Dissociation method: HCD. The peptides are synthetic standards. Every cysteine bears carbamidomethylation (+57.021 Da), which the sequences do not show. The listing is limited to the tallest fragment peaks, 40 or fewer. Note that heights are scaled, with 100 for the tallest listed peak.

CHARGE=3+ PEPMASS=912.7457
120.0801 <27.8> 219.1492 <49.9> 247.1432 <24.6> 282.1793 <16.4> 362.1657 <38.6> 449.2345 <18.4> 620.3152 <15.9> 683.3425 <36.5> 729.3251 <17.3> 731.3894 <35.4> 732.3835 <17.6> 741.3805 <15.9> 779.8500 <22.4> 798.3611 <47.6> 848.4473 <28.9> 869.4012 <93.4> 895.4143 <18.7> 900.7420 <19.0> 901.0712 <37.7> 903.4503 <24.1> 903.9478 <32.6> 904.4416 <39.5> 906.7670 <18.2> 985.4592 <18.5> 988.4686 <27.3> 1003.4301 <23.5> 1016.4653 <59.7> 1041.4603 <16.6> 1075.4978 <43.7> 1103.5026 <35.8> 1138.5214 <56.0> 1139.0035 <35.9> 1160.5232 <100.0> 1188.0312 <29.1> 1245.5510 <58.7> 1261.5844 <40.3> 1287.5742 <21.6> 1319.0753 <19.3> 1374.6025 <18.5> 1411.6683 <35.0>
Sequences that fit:
- VFDVNRPCSPDSTTGSFADSFSSQK 0.99
PTMs: only the fixed ones
Chemical formula: C116H174N32O43S
Mass error: +0.7 ppm
Observed mass: 2735.215 Da
Stretches of unproven order: V4-R6, P7-C8, P10-D11, S20-F21, S23-K25
Identified fragments: 120.0801: imm F; 219.1492: a2; 247.1432: b2; 362.1657: b3; 449.2345: y4; 683.3425: y6; 729.3251: b13-H2O^2+; 731.3894: b6; 779.8500: b14-H2O^2+; 798.3611: y7; 869.4012: y8; 988.4686: b8; 1003.4301: y19^2+; 1016.4653: y9; 1075.4978: b9; 1103.5026: y10; 1160.5232: y11; 1188.0312: b22^2+; 1245.5510: y23^2+; 1261.5844: y12; 1287.5742: b11; 1319.0753: y24^2+; 1374.6025: b12